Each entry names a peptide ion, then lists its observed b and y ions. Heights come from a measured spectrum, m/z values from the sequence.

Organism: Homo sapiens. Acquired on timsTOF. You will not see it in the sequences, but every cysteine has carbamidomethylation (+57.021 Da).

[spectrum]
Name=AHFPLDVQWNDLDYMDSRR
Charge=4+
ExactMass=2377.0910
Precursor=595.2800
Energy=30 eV
m/z,intensity,ion
341.171,332,b6++
356.172,319,b3
414.195,379,y6++
418.252,362,y3
453.224,252,b4
528.251,1000,y8++
566.309,395,b5
585.764,462,y9++
642.786,262,y10++
681.336,279,b6
735.825,326,y11++
780.404,176,b7
799.854,389,y12++
908.462,163,b8
942.410,239,y7

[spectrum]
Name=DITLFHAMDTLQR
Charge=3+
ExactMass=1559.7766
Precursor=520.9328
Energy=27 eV
m/z,intensity,ion
229.118,270,b2
303.178,118,y2
416.262,257,y3
486.240,418,y8++
517.309,415,y4
559.774,720,y9++
616.316,474,y10++
632.336,299,y5
666.840,1000,y11++
727.377,191,b6
763.377,566,y6
834.414,411,y7
929.455,322,b8
971.473,194,y8
1118.541,204,y9

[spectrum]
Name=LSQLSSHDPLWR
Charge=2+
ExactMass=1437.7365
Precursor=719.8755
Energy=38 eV
m/z,intensity,ion
329.182,738,b3
442.266,917,b4
571.335,1000,y4
686.362,726,y5
753.389,964,b7
823.421,548,y6
868.416,571,b8
910.453,500,y7
997.485,500,y8
1110.569,810,y9

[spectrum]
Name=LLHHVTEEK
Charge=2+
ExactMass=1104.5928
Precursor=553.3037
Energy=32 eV
m/z,intensity,ion
227.175,61,b2
276.155,148,y2
364.234,600,b3
405.198,127,y3
501.293,157,b4
506.246,446,y4
600.362,533,b5
605.314,510,y5
701.409,121,b6
742.373,1000,y6
830.452,200,b7
879.432,448,y7
959.495,235,b8
992.516,103,y8

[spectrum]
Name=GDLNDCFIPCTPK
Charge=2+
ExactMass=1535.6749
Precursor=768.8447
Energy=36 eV
m/z,intensity,ion
244.166,55,y2
286.140,24,b3
345.213,38,y3
400.183,28,b4
505.244,17,y4
515.210,69,b5
602.297,1000,y5
675.240,32,b6
715.381,135,y6
822.309,89,b7
862.449,114,y7
935.393,132,b8
1022.480,46,y8
1032.446,12,b9
1137.507,31,y9
1251.550,14,y10
1293.524,13,b11
1364.634,15,y11

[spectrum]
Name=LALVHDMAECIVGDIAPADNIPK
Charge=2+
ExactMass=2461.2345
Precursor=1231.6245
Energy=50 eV
m/z,intensity,ion
471.293,645,y4
534.340,619,b5
754.409,1000,y7
825.446,368,y8
938.531,540,y9
980.487,388,b9
1110.579,164,y11
1352.670,217,b12
1409.692,178,b13

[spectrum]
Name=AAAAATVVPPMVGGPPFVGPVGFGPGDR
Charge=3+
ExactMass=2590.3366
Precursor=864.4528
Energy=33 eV
m/z,intensity,ion
214.119,201,b3
285.156,236,b4
356.193,408,b5
444.220,204,y4
451.230,201,y9++
457.241,219,b6
479.741,670,y10++
501.242,195,y5
529.275,251,y11++
556.309,280,b7
648.310,236,y6
651.336,385,y13++
655.377,1000,b8
699.862,985,y14++
705.331,309,y7
728.373,326,y15++
752.430,376,b9
756.883,230,y16++
804.400,152,y8
806.418,184,y17++
849.483,169,b10
901.453,289,y9
920.464,187,y19++
958.474,554,y10
968.991,732,y20++
980.523,137,b11
1018.525,140,y21++
1057.542,239,y11
1068.059,114,y22++
1079.592,122,b12
1118.583,251,y23++
1136.613,216,b13
1154.101,318,y24++
1193.635,201,b14
1204.611,181,y12
1301.664,105,y13
1633.877,160,b18

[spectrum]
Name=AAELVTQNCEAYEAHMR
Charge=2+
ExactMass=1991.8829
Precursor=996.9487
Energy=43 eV
m/z,intensity,ion
272.124,784,b3
306.159,694,y2
385.208,613,b4
443.218,567,y3
484.277,1000,b5
514.255,396,y4
585.324,541,b6
643.298,847,y5
713.383,829,b7
806.361,450,y6
877.398,622,y7
987.456,793,b9
1166.472,469,y9
1280.515,595,y10
1408.573,315,y11
1509.621,297,y12